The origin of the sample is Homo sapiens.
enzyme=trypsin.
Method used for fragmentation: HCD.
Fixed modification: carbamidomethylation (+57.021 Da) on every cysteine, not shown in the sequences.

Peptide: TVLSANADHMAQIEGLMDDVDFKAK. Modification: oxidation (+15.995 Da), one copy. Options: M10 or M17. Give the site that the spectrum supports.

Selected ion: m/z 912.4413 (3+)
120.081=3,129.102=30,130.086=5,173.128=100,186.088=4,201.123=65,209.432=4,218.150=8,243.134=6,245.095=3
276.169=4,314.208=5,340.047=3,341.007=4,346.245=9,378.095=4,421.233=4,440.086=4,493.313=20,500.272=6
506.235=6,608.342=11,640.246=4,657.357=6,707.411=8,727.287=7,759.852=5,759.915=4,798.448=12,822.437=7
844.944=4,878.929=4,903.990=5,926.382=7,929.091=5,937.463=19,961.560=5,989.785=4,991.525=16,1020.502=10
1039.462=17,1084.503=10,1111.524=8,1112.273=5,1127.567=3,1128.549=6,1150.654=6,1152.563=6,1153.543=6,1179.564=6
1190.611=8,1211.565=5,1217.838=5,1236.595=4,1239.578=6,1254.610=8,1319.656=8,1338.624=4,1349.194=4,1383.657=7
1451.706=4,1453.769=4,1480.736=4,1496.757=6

y9 at 1084.503, b11 at 1111.524 and y11 at 1254.610: consistent with M17, not with M10. The peptide is TVLSANADHMAQIEGLM(ox)DDVDFKAK, with the modification on M17.

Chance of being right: 99%
Assignments:
120.08  imm F
129.10  y1-18
130.09  y1-17
173.13  a2
186.09  int AN
201.12  b2
218.15  y2
243.13  int IE
276.17  int FK
314.21  b3
346.25  y3
378.10  int M(ox)DD
493.31  y4
608.34  y5
657.36  b7
707.41  y6
822.44  y7
937.46  y8
1020.50  y9-64
1084.50  y9
1111.52  b11
1179.56  y10-18
1190.61  y11-64
1211.57  y22^2
1236.60  y11-18
1239.58  b12
1254.61  y11
1319.66  y12-64
1383.66  y12